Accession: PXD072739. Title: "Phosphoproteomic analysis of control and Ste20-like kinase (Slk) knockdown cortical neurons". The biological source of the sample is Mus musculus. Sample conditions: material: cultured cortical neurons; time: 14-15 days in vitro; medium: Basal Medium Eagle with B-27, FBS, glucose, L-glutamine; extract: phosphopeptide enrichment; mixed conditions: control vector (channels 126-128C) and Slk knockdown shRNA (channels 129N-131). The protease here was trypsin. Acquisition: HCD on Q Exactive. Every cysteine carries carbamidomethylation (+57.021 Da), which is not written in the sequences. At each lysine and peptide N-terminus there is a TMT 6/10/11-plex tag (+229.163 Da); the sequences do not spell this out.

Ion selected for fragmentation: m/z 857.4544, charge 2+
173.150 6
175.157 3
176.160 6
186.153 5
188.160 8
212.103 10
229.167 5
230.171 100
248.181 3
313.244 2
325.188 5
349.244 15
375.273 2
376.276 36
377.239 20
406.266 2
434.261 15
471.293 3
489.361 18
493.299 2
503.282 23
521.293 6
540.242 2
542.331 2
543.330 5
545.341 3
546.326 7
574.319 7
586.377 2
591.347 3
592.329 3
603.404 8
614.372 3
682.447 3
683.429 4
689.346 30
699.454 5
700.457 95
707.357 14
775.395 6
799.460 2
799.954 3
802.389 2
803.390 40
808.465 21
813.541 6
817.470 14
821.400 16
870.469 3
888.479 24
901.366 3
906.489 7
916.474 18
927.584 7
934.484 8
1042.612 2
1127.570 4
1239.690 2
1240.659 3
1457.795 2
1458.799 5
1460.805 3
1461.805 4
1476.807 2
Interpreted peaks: internal PN 212.103 | cleaved tag 230.171 | internal NIP 325.188 | a1 349.244 | y1 376.276 | b1 377.239 | a2 406.266 | b2 434.261 | y2 489.361 | b3-H3PO4 503.282 | b4-H3PO4 574.319 | y3-NH3 586.377 | y3 603.404 | y4-H2O 682.447 | y4-NH3 683.429 | b5-H3PO4 689.346 | y4 700.457 | b6-H3PO4 803.390 | precursor-H3PO4^2+ 808.465 | y5 813.541 | b6 901.366 | b7-H3PO4 916.474 | y6 927.584 | y7 1042.612 | b9-H3PO4 1127.570 | y10-H3PO4 1239.690 | b10-H3PO4 1240.659
Best candidate: FGS[Phospho]ADNIPNLK - 0.99
Elemental formula: C68[13C]8H123N16[15N]2O24P; Calculated monoisotopic mass: 1712.8904 Da; Share of listed intensity explained: 71%; Bonds covered: 9 of 10; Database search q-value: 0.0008; Protein match: Transmembrane and coiled-coil domains protein 1 (Tmcc1, Q69ZZ6); Species: Mus musculus; Residues the ladder does not order: S3-A4